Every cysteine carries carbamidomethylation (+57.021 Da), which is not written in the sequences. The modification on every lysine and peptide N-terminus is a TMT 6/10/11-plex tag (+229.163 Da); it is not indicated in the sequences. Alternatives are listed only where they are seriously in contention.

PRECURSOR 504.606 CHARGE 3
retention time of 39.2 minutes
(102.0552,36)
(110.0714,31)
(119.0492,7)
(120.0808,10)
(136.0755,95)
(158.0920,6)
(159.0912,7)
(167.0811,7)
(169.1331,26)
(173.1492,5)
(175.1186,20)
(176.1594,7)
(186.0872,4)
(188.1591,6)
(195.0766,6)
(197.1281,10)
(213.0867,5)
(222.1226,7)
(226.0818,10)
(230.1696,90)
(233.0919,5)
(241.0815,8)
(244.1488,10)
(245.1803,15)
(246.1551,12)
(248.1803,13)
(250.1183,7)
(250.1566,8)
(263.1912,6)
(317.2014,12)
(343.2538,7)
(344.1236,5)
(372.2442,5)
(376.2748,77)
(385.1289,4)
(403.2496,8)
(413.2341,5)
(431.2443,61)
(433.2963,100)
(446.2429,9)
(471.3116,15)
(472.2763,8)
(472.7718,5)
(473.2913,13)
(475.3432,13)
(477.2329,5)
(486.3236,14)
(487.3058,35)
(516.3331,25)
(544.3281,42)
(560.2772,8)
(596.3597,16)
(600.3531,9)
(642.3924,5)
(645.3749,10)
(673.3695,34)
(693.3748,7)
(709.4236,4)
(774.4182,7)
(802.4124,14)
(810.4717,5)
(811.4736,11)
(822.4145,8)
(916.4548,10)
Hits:
- SNLEENYGK - confident, 99%
Molecular formula: C60[13C]8H108N14[15N]2O22 | Theoretical neutral mass: 1510.8033 Da | Explained intensity: 60% | Protein match: Interferon-induced very large GTPase 1 (Gvin1, Q80SU7) | Location: 2393-2401 | Order not shown by the fragments: none
Peaks accounted for:
- 102.0552: Imm-E
- 136.0755: Imm-Y
- 230.1696: cleaved tag
- 317.2014: b1
- 376.2748: y1
- 403.2496: a2
- 413.2341: b2-H2O
- 431.2443: b2
- 433.2963: y2
- 516.3331: a3
- 544.3281: b3
- 596.3597: y3
- 645.3749: a4
- 673.3695: b4
- 693.3748: y4-NH3
- 774.4182: a5
- 802.4124: b5
- 822.4145: y5-NH3
- 916.4548: b6

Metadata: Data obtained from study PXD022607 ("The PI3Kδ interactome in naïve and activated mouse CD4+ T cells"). Organism(s): Mus musculus. Sample details: material: CD4+ T cell blasts; extract: streptavidin affinity purification; mixed: p110δ-AviTag vs control pull-down, unstimulated vs TCR-stimulated. Cleavage enzyme: trypsin. Instrument: Q Exactive Plus (fragmentation by HCD).